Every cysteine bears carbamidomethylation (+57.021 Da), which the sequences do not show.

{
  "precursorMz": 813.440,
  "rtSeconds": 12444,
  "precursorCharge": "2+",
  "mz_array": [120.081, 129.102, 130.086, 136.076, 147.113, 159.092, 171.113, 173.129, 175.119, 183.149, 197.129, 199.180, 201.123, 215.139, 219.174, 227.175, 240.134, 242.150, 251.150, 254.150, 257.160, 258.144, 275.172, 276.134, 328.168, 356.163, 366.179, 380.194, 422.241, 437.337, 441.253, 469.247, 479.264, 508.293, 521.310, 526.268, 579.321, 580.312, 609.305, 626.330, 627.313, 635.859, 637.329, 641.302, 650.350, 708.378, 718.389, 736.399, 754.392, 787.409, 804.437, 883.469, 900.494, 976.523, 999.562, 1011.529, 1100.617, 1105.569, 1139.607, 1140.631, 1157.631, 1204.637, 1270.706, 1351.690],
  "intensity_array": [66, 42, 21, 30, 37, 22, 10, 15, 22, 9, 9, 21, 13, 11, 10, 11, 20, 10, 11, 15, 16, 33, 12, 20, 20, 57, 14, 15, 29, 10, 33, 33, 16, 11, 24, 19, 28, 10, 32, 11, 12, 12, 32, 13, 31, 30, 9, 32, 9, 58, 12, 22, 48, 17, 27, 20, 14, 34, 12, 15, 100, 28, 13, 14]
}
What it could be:
  [-17.0265]-QMLIGTVLHEVFQK - near certain, 99%
PTMs: cyclisation to pyroglutamate on the N-terminus | Monoisotopic mass: 1624.8647 Da | Intensity explained: 76% | Cleavages seen: 11 of 13 | Protein: DNA replication ATP-dependent helicase/nuclease DNA2 (DNA2, P51530)
Matched peaks: 147.113 = y1; 275.172 = y2; 422.241 = y3; 521.310 = y4; 650.350 = y5; 787.409 = y6; 900.494 = y7; 999.562 = y8; 1100.617 = y9; 1157.631 = y10; 579.321 = y10++; 1270.706 = y11; 635.859 = y11++; 356.163 = b3; 469.247 = b4; 526.268 = b5; 627.313 = b6; 976.523 = b9; 1105.569 = b10; 1204.637 = b11; 129.102 = y1-H2O; 130.086 = y1-NH3; 257.160 = y2-H2O; 258.144 = y2-NH3; 883.469 = y7-NH3; 609.305 = b6-H2O; 708.378 = b7-H2O; 328.168 = a3; 441.253 = a4; 804.437 = p-H2O++; 171.113 = internal IG; 173.129 = internal TV-CO; 199.180 = internal LI-CO; 201.123 = internal TV; 227.175 = internal LI; 251.150 = internal LH; 276.134 = internal FQ; 366.179 = internal HEV; 380.194 = internal LHE; 479.264 = internal VLHE; 120.081 = imm(F)

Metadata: The sample derives from Homo sapiens. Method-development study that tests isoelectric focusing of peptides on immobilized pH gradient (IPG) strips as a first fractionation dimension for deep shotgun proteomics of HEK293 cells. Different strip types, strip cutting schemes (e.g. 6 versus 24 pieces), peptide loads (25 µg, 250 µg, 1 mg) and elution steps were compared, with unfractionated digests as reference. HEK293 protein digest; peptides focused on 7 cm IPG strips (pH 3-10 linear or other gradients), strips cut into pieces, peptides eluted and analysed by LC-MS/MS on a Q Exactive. Proteins were subjected to digestion with trypsin. Fragmented using HCD.